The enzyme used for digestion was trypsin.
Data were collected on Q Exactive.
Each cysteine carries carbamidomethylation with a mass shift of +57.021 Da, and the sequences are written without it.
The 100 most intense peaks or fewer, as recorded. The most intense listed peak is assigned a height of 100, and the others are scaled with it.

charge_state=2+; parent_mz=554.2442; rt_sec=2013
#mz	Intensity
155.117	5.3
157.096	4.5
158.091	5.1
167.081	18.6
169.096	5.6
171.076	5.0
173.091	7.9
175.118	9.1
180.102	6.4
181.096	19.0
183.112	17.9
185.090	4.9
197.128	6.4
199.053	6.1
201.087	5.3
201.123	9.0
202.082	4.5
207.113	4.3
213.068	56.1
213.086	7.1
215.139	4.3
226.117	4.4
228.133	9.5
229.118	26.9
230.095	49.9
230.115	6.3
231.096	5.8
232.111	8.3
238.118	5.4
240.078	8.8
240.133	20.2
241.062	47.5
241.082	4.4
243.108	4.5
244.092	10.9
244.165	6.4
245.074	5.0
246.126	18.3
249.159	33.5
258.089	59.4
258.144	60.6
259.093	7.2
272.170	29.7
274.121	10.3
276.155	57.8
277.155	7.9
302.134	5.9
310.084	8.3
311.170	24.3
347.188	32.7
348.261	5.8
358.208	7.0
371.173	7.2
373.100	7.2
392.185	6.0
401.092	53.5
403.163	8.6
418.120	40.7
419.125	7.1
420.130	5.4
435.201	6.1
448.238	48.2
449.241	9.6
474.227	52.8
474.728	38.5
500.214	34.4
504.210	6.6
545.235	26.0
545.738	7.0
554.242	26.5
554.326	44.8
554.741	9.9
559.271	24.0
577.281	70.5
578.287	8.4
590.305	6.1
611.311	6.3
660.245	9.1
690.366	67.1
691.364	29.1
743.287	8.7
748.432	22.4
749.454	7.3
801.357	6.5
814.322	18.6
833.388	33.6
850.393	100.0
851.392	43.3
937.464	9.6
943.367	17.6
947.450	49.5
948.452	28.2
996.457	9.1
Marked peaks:
| m/z | ion |
|---|---|
| 276.155 | y2 |
| 347.188 | y3 |
| 448.238 | y4 |
| 577.281 | y5 |
| 690.366 | y6 |
| 850.393 | y7 |
| 947.450 | y8 |
| 474.227 | y8(2+) |
| 258.089 | b2 |
| 418.120 | b3 |
| 660.245 | b5 |
| 258.144 | y2-18 |
| 559.271 | y5-18 |
| 240.078 | b2-18 |
| 743.287 | b6-18 |
| 814.322 | b7-18 |
| 943.367 | b8-18 |
| 230.095 | a2 |
| 545.235 | prec-18(2+) |
| 554.242 | prec(2+) |
| 173.091 | TA internal |
| 201.087 | AE internal |
| 213.086 | ET-18 internal |
| 231.096 | ET internal |
| 246.126 | CL-28 internal |
| 274.121 | CL internal |
| 302.134 | ETA internal |
| 371.173 | PCL internal |
| 403.163 | CLE internal |
| 500.214 | PCLE internal |
| 504.210 | CLET internal |
| 259.093 | b2 13C |
| 277.155 | y2 13C |
| 419.125 | b3 13C |
| 449.241 | y4 13C |
| 474.728 | y8(2+) 13C |
| 545.738 | prec-18(2+) 13C |
| 554.741 | prec(2+) 13C |
| 578.287 | y5 13C |
| 691.364 | y6 13C |
| 851.392 | y7 13C |
| 948.452 | y8 13C |
Plausible peptides:
1) CPCLETAEK - 0.99
Modifications: only the fixed ones; Elemental formula: C44H74N12O17S2; Calculated mass: 1106.4736 Da; Mass error: +0.2 ppm; Share of listed intensity explained: 63%; Stretches of unproven order: E8-K9